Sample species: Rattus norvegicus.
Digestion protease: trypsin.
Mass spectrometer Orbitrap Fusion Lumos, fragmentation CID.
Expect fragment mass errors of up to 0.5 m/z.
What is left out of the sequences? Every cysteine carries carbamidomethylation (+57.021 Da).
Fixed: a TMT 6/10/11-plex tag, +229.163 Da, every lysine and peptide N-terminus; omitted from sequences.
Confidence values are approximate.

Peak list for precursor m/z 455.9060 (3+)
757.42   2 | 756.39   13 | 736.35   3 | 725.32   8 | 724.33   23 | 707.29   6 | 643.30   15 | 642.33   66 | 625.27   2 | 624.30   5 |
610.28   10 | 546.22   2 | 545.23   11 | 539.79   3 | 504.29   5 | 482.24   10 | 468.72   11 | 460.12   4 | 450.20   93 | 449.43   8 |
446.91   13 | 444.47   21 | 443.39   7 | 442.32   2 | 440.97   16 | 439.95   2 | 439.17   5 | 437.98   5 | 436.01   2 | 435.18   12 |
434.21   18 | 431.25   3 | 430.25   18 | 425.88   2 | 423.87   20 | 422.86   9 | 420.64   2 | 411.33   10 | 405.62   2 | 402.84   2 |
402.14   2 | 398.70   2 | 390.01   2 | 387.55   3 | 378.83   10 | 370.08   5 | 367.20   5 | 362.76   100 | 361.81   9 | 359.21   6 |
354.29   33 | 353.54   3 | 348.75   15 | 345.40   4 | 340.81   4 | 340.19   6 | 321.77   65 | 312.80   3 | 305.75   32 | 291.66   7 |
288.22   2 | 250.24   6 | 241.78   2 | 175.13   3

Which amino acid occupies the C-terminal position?
Arginine (R).

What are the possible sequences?
HDQNPDAALR (99%)

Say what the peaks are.
175.13,y1
288.22,y2
305.75,b3^2
321.77,y6^2
359.21,y3
362.76,b4^2
367.20,b1
378.83,y7^2
411.33,b5^2
430.25,y4
431.25,y4 isotope
434.21,y8-NH3^2 or y8-H2O^2
450.20,precursor-H2O^3
468.72,b6^2
482.24,b2
504.29,b7^2
539.79,b8^2
545.23,y5
546.22,y5 isotope
610.28,b3
642.33,y6
643.30,y6 isotope
707.29,b4-NH3
724.33,b4
725.32,b4 isotope
756.39,y7
757.42,y7 isotope

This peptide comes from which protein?
Coatomer subunit epsilon (Cope, A6KA59), residues 129 to 138; the same sequence is also encoded elsewhere (other genes: 1).

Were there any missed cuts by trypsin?
No, none.

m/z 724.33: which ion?
You are looking at b4 at m/z 724.33, which corresponds to the first 4 residues (HDQN), charge 1+.